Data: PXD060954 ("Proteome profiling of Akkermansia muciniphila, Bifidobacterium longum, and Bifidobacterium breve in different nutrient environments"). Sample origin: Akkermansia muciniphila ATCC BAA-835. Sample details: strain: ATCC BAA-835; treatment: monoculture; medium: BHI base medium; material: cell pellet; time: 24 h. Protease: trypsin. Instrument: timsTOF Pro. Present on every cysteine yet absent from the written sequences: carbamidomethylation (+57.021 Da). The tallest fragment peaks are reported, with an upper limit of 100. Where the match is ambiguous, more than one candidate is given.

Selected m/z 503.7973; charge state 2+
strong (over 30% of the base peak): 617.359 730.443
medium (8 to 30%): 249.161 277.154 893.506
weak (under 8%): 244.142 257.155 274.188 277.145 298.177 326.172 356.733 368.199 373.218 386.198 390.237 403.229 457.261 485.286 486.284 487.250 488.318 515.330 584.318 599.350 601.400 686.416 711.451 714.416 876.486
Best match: LYLLTEVR - firm, 99%
Modified residues: none | Chemical formula: C47H79N11O13 | Calculated monoisotopic mass: 1005.5859 Da | Mass error: -5.8 ppm | Intensity explained: 89% | Bond coverage: 5 of 7 | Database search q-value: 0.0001 | Protein: DUF2062 domain-containing protein (Amuc_1826, B2UN33) | Protein positions: 14-21 | Measured neutral mass: 1005.580 Da | Order not shown by the fragments: L4-T5, V7-R8
Fragment assignments: a2 249.16; y2 274.19; b2 277.15; y3-NH3 386.20; b3 390.24; y3 403.23; internal LLTE 457.26; y4-NH3 487.25; y5-H2O 599.35; y5 617.36; y6 730.44; y7-NH3 876.49; y7 893.51